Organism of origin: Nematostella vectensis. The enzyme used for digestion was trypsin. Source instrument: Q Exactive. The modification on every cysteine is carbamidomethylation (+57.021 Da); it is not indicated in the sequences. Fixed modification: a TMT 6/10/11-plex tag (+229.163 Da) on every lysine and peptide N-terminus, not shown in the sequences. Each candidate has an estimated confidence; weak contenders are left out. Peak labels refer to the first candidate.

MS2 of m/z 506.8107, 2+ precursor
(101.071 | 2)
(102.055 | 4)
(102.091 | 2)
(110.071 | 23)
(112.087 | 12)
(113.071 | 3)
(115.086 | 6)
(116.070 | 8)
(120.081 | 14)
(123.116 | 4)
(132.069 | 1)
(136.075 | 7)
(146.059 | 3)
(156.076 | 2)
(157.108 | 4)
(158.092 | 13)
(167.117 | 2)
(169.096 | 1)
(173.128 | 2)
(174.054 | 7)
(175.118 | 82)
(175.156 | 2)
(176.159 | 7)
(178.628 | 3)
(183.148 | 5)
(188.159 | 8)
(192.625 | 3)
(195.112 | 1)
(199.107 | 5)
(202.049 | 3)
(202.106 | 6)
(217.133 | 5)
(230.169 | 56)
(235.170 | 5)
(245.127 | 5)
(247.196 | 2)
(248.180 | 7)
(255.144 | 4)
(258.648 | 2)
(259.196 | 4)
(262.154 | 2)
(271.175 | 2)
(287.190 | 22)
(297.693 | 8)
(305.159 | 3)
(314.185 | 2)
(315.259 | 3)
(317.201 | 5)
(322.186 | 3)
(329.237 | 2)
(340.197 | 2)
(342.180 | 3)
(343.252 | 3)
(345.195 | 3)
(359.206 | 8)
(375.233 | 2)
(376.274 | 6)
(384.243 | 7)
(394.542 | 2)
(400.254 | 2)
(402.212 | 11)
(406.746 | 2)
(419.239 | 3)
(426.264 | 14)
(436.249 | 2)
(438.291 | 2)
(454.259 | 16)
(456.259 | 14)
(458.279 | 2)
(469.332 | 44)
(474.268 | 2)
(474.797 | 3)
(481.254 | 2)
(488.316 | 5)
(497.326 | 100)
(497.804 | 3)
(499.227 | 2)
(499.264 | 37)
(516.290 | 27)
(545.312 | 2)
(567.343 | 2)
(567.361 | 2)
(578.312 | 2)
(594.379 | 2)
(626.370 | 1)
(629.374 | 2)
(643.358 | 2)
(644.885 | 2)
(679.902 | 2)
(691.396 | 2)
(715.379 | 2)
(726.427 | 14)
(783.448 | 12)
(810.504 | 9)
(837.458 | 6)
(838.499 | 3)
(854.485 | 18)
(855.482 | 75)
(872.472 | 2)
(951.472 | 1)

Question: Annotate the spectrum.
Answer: 112.087 imm R-NH3 | 120.081 imm F | 157.108 y1-H2O | 158.092 y1-NH3 | 167.117 PP-CO internal | 175.118 y1 | 195.112 PP internal | 217.133 PF-CO internal | 230.169 whole tag | 245.127 PF internal | 258.648 y4^2 | 259.196 a1 | 287.190 b1 | 305.159 y2-NH3 | 322.186 y2 | 342.180 PPF internal | 384.243 b2 | 402.212 y3-NH3 | 419.239 y3 | 469.332 a3 | 497.326 b3 | 497.804 prec-H2O^2 | 499.264 y4-NH3 | 516.290 y4 | 594.379 b4 | 629.374 y5 | 726.427 y6 | 810.504 a6 | 838.499 b6

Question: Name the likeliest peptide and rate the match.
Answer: GPIPPFR 0.99

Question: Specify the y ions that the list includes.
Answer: y1, y2, y3, y4, y5 and y6.

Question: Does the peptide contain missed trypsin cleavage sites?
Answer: None present.

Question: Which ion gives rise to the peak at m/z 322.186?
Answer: The peak at m/z 322.186 comes from y2, that is, the last 2 residues (FR), charge 1+.